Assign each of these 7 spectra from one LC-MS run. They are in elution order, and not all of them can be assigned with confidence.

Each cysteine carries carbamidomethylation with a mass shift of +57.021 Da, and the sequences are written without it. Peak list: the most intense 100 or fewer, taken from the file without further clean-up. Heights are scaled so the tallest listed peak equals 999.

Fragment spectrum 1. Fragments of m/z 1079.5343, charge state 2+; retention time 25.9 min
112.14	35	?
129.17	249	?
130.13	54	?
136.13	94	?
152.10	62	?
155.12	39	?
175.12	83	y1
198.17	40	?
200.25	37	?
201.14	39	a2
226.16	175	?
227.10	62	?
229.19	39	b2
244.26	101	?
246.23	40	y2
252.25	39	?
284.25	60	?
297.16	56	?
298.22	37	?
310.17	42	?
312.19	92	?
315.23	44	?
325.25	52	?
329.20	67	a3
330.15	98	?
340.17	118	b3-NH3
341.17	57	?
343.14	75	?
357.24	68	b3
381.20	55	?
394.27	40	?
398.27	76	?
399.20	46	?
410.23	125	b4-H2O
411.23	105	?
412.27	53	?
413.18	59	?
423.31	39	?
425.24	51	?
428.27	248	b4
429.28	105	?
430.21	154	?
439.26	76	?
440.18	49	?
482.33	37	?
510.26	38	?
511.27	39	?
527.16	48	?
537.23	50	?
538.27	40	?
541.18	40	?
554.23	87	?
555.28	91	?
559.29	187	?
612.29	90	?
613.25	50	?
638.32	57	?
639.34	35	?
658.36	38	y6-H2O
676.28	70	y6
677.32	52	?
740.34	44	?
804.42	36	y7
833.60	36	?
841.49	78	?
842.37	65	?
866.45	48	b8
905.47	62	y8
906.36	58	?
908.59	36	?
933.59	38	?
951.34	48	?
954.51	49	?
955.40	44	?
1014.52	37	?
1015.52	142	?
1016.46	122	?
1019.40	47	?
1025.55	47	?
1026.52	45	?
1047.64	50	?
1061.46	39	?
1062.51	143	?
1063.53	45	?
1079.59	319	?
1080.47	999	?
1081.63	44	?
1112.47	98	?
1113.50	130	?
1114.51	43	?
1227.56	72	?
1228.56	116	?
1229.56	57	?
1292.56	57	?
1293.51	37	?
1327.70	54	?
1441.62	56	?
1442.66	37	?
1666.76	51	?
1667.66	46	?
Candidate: IDKAPQNVDSALTQGPEM[Oxidation]AR with an M+1 precursor
Reliability: leaning, 80%
Alternatives: IDKAPQNVDSALTQ[Deamidated]GPEM[Oxidation]AR [doubtful, 10%]
Deamidation and a 13C precursor both add about 1 Da.

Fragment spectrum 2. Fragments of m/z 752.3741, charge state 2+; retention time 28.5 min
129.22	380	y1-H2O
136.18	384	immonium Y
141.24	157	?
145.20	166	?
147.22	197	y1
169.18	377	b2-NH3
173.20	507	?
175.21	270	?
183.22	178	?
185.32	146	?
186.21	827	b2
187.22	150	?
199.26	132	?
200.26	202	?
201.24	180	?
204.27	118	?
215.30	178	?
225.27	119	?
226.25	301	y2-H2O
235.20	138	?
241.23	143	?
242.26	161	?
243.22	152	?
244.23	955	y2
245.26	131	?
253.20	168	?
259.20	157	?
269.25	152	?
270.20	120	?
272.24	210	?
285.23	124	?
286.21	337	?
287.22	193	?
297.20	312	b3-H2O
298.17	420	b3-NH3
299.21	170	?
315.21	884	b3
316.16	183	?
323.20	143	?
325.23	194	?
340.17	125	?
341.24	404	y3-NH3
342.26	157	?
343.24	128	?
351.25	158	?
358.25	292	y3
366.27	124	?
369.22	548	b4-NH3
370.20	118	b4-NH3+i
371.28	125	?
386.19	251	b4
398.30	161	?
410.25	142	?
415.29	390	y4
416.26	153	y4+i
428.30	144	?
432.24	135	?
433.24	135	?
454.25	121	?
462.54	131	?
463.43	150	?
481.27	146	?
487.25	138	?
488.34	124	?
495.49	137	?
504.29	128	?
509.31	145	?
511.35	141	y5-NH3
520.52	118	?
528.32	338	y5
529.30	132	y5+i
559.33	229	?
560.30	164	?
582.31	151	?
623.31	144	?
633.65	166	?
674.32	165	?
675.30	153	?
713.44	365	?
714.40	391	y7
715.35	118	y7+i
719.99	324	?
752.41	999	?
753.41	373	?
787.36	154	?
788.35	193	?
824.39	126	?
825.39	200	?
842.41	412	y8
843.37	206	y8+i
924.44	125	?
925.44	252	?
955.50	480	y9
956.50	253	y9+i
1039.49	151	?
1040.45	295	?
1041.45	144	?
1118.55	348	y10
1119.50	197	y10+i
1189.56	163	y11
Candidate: ANEAYLQGQ[Deamidated]LGNPK
Reliability: tentative, 55%
Alternatives: ANEAYLQ[Deamidated]GQLGNPK [doubtful, 35%]
The peaks do not settle the modification site.

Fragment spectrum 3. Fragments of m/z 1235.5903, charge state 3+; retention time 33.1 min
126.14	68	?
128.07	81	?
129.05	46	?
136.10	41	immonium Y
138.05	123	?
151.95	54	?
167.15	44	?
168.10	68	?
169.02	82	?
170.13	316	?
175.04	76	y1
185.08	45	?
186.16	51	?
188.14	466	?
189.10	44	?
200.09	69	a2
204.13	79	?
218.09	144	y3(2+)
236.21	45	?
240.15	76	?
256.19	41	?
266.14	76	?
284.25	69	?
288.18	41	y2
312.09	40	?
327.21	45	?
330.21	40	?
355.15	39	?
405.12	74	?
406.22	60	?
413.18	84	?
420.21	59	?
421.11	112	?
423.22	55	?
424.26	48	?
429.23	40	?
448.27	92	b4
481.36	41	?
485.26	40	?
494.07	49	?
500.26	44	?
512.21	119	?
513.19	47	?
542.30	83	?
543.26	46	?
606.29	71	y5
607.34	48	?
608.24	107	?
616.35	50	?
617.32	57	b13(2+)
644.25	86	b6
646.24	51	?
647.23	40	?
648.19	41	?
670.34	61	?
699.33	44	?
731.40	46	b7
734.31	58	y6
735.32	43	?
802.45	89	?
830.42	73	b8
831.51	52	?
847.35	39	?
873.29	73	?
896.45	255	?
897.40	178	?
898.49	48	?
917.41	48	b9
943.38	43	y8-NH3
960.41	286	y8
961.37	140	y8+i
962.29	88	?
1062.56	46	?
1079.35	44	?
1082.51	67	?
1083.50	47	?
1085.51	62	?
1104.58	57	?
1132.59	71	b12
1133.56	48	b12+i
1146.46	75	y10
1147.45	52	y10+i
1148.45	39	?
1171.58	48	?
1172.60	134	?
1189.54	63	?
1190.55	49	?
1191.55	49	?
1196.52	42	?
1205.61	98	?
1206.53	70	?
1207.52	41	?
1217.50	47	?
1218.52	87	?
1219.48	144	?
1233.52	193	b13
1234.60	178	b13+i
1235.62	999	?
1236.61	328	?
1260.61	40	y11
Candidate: RAGYPVSVSSGATPAASNAPSVESAQNGEPEQGNM[Oxidation]LR with an M+2 precursor
Reliability: leaning, 75%
Alternatives: RAGYPVSVSSGATPAASN[Deamidated]APSVESAQNGEPEQGNM[Oxidation]LR with an M+1 precursor [doubtful, 10%]
Deamidation and a 13C precursor both add about 1 Da.

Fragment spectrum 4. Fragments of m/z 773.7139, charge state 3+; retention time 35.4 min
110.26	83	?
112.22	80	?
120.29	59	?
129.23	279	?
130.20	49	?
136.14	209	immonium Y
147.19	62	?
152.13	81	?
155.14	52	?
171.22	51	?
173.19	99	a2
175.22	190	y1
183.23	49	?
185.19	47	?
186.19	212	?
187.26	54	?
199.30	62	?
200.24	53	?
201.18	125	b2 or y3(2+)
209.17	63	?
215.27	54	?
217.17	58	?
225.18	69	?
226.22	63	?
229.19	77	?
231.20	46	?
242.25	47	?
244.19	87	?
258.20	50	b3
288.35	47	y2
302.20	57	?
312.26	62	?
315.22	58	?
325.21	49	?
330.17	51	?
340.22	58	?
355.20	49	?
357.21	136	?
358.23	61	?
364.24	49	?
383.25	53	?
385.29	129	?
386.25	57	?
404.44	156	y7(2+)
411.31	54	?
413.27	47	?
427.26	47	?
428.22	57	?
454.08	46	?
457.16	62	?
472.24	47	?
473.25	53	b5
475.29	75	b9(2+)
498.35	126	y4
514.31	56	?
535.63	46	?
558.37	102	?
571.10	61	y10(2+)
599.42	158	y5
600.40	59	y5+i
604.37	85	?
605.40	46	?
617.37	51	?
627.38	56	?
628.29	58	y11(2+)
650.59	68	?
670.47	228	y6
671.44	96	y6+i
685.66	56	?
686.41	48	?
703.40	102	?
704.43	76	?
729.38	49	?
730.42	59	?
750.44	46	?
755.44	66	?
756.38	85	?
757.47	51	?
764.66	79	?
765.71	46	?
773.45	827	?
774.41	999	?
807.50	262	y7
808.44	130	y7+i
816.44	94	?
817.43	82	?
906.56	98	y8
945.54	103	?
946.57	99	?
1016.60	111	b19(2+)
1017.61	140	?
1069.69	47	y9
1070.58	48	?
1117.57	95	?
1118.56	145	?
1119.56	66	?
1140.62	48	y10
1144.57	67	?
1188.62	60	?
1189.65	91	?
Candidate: AEGKSEFAEN[Deamidated]DAYVHATPLIR
Reliability: fairly confident, 85%
Alternatives: n/a

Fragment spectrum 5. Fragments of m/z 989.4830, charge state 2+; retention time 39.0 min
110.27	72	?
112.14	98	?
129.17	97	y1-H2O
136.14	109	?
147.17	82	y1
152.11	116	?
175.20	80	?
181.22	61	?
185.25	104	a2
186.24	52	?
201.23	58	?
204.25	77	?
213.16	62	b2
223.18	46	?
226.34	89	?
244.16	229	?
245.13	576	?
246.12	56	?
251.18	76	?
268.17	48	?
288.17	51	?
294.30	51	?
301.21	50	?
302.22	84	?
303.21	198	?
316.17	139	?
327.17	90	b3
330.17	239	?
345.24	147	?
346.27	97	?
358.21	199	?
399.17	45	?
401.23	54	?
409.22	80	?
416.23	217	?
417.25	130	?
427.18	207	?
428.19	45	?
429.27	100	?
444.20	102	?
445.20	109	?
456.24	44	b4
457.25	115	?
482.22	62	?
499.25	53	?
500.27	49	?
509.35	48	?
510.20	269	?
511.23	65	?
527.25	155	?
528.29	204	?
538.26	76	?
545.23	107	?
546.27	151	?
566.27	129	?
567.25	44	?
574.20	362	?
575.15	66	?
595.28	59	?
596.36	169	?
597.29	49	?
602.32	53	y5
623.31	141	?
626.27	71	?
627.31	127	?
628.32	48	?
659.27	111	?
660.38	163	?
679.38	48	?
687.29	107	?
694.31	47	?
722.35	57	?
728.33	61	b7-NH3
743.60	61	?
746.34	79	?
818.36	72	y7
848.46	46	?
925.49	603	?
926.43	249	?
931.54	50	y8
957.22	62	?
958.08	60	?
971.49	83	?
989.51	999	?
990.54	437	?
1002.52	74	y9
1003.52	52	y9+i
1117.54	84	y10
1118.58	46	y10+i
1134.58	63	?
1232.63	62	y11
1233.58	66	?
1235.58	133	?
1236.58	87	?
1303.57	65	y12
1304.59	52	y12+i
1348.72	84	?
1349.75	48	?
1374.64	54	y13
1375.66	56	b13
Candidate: VLNEM[Oxidation]AADDALSEAVREK with an M+1 precursor
Reliability: fairly confident, 90%
Alternatives: n/a

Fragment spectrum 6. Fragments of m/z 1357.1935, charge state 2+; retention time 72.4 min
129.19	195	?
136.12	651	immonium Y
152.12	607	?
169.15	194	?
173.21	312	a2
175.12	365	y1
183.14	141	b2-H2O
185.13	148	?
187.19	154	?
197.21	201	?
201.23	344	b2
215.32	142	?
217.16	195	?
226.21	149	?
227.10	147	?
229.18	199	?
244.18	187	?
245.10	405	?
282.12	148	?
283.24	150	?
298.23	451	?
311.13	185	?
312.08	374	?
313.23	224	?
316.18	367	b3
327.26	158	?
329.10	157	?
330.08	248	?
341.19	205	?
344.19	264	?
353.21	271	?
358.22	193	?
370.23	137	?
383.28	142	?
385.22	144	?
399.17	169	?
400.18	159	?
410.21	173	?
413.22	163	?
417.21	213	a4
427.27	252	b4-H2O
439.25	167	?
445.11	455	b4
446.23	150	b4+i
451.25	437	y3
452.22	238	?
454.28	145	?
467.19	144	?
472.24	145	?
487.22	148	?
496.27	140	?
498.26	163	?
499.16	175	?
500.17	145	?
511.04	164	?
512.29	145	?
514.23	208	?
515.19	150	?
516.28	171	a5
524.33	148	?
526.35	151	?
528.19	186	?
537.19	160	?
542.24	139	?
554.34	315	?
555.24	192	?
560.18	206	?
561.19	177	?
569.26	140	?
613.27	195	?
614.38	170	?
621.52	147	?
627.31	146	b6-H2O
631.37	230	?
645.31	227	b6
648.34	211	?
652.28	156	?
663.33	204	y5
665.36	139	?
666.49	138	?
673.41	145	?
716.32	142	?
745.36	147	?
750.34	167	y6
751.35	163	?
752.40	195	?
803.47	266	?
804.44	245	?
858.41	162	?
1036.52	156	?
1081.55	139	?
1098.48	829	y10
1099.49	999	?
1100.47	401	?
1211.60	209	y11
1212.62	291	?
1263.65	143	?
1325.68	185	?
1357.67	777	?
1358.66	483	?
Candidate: SIDEVTPAEFDALLLPGGHSPDYLR with an M+1 precursor
Reliability: fairly confident, 90%
Alternatives: n/a

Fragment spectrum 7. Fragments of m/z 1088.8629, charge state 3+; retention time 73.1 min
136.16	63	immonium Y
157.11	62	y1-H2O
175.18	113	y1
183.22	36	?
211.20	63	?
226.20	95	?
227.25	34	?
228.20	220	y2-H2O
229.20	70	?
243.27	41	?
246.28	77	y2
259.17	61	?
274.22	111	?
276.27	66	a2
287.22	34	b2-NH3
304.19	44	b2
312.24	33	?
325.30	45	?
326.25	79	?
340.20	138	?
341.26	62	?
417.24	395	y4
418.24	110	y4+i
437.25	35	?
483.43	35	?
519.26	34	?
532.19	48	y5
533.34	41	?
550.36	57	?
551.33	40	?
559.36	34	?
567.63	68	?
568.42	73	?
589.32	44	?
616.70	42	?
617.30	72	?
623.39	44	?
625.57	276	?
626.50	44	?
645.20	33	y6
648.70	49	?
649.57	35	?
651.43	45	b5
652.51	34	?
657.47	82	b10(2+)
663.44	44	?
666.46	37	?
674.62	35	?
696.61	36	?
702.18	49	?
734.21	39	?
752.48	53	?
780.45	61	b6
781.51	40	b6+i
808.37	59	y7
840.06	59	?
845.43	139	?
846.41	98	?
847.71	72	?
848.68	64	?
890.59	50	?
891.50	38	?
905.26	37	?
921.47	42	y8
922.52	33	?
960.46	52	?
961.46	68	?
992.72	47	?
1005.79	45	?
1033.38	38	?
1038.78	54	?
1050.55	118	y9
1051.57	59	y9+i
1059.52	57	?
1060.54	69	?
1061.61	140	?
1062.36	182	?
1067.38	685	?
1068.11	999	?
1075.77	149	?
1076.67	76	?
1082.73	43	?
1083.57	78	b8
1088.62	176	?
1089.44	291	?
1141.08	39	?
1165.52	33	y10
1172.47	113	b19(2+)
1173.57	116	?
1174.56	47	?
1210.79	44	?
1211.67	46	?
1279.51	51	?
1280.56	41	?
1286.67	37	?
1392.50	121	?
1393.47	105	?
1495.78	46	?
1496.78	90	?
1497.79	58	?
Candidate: RFPLHEM[Oxidation]RDDVAFQIIN[Deamidated]DELYLDGNAR
Reliability: tentative, 45%
Alternatives: RFPLHEM[Oxidation]RDDVAFQ[Deamidated]IINDELYLDGNAR [doubtful, 30%]; RFPLHEM[Oxidation]RDDVAFQIINDELYLDGNAR with an M+1 precursor [doubtful, 15%]

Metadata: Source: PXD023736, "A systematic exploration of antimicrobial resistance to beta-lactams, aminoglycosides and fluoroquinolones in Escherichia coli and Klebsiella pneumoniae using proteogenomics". The sample was obtained from Escherichia coli. Recorded for this sample: material: cell pellet; medium: Mueller-Hinton II broth; time: overnight culture. The protein sample was treated with trypsin for digestion. Which instrument and fragmentation? Orbitrap Fusion Lumos and HCD. MS2 resolution: low (0.5 m/z tolerance).